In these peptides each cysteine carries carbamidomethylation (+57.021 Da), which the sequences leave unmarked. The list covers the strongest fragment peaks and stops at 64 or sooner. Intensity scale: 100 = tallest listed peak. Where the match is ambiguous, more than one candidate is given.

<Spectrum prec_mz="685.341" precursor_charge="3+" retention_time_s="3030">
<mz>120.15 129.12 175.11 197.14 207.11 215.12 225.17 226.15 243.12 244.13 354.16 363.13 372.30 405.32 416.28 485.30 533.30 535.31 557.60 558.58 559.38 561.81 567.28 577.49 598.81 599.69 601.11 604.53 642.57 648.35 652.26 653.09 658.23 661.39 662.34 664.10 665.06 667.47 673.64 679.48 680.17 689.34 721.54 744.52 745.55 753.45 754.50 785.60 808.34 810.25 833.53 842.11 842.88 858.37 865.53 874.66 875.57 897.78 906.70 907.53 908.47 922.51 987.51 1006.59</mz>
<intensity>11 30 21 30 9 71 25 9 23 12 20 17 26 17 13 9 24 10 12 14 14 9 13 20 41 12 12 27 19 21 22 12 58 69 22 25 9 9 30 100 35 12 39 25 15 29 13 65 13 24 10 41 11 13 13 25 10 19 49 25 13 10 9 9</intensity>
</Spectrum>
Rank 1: EIELKDKFENM[+15.9949]GAQMVR
P(correct): 99%
Not ruled out: none close
Molecular formula: C87H144N24O29S2; Bond coverage: 11 of 16; Neutral mass: 2053.001 Da; Residues whose order the peaks leave open: E1-I2, K7-E9, G12-A13, M15-V16
Fragment assignments:
120.15: immonium F
175.11: y1
215.12: a2
225.17: b2-H2O
243.12: b2
354.16: b3-H2O
372.30: b3
405.32: y3
485.30: b4
533.30: y4
661.39: y6
662.34: y6 isotope
664.10: y11++
679.48: precursor-H2O+++
721.54: y12++
785.60: y13++
808.34: y7
842.11: y14++
906.70: y15++
922.51: y8

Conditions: The study's record names Rhizobium sp. Leaf68 and Sphingomonas sp. Leaf257. Cell pellets lysed in urea with sonication, reduced, alkylated, trypsin digested, C18 desalted; analysed by nanoUPLC on Orbitrap Fusion Tribrid, 3% ACN/0.1% FA resolubilization. The digestion used trypsin. How were the spectra acquired? On Orbitrap Fusion, using HCD. Fragment m/z values are accurate only to about 0.5.